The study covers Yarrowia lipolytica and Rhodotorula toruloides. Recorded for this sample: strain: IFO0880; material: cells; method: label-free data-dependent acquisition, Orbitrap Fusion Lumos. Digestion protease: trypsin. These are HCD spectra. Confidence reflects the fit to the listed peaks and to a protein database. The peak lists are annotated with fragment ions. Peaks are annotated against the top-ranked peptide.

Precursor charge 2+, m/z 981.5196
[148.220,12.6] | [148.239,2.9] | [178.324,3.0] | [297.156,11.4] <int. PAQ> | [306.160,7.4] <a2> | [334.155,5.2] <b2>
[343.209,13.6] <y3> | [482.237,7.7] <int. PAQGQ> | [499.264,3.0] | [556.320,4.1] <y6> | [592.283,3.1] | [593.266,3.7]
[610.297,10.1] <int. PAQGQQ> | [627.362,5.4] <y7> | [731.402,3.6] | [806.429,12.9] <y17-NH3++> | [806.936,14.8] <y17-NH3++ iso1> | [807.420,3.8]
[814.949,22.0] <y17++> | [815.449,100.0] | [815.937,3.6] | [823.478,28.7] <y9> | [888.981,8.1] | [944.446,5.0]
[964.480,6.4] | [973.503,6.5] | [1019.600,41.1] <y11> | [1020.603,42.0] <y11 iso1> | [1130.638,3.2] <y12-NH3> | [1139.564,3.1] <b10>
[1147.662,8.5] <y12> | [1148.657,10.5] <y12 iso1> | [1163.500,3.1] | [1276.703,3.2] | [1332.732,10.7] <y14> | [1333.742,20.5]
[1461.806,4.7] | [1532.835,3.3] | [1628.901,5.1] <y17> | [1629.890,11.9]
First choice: WFPAQGQQPVPVAGGVPAR - 90%
Calculated monoisotopic mass: 1961.0272 Da
Precursor mass error: -1.3 ppm
Backbone bonds with an ion: 8 of 18
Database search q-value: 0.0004
From protein: FGENESH: predicted gene_12.182 protein (FGENESH: predicted gene_12.182, A0A0K3CSJ5)
Location: 344-362
Taxon: Rhodotorula toruloides
Order not shown by the fragments: W1-F2, P3-Q5, G6-Q7, P9-V10, P11-V12, G14-V16, P17-R19